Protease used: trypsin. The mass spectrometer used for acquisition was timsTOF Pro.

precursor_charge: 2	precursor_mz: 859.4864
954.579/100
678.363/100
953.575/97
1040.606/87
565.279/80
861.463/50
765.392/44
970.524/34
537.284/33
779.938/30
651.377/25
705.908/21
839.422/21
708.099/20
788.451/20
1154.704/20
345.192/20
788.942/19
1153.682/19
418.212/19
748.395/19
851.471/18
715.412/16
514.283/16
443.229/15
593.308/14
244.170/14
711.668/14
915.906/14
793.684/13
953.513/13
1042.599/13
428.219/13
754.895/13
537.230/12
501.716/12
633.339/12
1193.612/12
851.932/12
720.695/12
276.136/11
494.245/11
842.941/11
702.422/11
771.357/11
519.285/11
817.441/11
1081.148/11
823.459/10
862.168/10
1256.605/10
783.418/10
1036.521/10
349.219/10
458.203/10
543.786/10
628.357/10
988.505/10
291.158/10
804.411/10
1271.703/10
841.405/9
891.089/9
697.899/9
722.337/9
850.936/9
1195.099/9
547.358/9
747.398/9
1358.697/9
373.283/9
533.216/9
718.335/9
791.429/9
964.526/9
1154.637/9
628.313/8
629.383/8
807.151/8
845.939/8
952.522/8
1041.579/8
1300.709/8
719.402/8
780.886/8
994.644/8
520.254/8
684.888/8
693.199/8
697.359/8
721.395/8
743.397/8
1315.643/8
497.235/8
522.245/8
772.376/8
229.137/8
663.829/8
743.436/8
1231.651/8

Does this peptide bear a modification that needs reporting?
No, nothing to report.

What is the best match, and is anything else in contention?
* AAFQFLSPLQQNLLK (99%)

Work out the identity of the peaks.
{"y8 iso1": 954.579, "b6": 678.363, "y8": 953.575, "y9": 1040.606, "b5": 565.279, "b7": 765.392, "a5": 537.284, "y13-NH3++": 779.938, "y12-H2O++": 705.908, "y13++": 788.451, "y10": 1153.682, "b4": 418.212, "y3": 373.283, "y6": 743.436, "b11": 1231.651}

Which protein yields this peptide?
UDP-glucose ceramide glucosyltransferase-like 1 (UGGT1, A0AAA9TE87), residues 105 to 119.

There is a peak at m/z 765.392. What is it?
The signal at m/z 765.392 corresponds to b7, namely the first 7 residues (AAFQFLS), charge 1+.

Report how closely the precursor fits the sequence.
Using the theoretical m/z of 859.4854, one obtains an error of +1.1 ppm.

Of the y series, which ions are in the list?
y3, y6, y8, y9, y10 and y13.